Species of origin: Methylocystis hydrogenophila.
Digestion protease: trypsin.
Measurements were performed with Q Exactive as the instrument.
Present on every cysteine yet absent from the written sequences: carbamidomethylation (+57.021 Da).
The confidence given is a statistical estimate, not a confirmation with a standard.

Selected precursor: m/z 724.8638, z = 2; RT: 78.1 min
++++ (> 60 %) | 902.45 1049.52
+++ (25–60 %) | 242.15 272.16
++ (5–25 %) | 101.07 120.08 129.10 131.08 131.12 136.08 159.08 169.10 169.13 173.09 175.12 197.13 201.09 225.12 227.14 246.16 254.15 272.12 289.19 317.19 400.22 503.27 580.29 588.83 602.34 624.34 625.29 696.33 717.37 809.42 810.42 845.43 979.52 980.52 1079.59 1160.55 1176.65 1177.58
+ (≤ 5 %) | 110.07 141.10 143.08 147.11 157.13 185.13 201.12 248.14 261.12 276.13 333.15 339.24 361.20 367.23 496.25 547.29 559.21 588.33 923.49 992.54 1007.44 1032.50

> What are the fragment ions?
175.12 (y1) | 246.16 (y2) | 317.19 (y3) | 503.27 (y4) | 602.34 (y5) | 717.37 (y6) | 845.43 (y7) | 902.45 (y8) | 1049.52 (y9) | 1177.58 (y10) | 159.08 (b2) | 272.16 (b3) | 400.22 (b4) | 547.29 (b5) | 1032.50 (y9-NH3) | 1160.55 (y10-NH3) | 580.29 (y10-H2O++) | 254.15 (b3-H2O) | 131.08 (a2) | 143.08 (internal AA) | 157.13 (internal AL-CO) | 185.13 (internal AL) | 242.15 (internal LQ) | 248.14 (internal QF-CO) | 276.13 (internal QF) | 333.15 (internal QFG) | 101.07 (immonium Q) | 120.08 (immonium F)

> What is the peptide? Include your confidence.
{"SALQFGQDVWAAR": "near certain, 99%"}

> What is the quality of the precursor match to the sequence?
We calculate m/z 724.8677, so the error is -5.4 ppm.

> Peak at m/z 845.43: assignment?
m/z 845.43 is identified as y7, representing the last 7 residues (QDVWAAR), charge 1+.

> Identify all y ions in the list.
y1, y2, y3, y4, y5, y6, y7, y8, y9 and y10.